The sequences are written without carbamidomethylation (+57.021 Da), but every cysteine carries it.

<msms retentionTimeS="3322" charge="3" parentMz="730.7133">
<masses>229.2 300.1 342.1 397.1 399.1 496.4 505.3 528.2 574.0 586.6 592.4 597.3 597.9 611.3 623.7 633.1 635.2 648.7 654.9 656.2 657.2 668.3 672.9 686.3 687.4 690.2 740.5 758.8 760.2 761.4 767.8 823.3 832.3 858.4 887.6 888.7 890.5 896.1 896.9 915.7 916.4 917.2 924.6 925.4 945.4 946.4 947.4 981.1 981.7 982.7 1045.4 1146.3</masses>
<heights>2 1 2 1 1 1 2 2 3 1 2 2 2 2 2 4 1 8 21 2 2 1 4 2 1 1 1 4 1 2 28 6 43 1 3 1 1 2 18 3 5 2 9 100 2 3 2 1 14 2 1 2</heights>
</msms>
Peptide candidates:
1) DLLGEETPAATTTEKKTAASR - secure
Mods: none | Precursor mass error: +0.2 ppm | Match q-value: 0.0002 | Stretches of unproven order: D1-L2, T7-A9, A10-E14, K15-S20
Ions assigned:
761.4: y7
633.1: y12²⁺
767.8: y15²⁺
832.3: y16²⁺
896.9: y17²⁺
925.4: y18²⁺
981.7: y19²⁺
654.9: y19³⁺
229.2: b2
672.9: b20³⁺
887.6: y17-H2O²⁺

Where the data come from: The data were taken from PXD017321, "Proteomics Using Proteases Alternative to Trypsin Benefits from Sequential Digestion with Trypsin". The material is from Schizosaccharomyces pombe OY26. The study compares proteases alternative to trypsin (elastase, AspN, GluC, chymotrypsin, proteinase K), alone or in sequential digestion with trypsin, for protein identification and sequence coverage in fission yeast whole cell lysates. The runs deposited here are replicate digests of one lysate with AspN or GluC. Recorded for this sample: strain: oy26; material: whole cell lysate; extract: in-gel digest with AspN. The protein sample was treated with Asp-N for digestion. Fragmentation by CID; spectra measured on LTQ Orbitrap Elite. Fragment masses are of low resolution, good to about 0.5 m/z.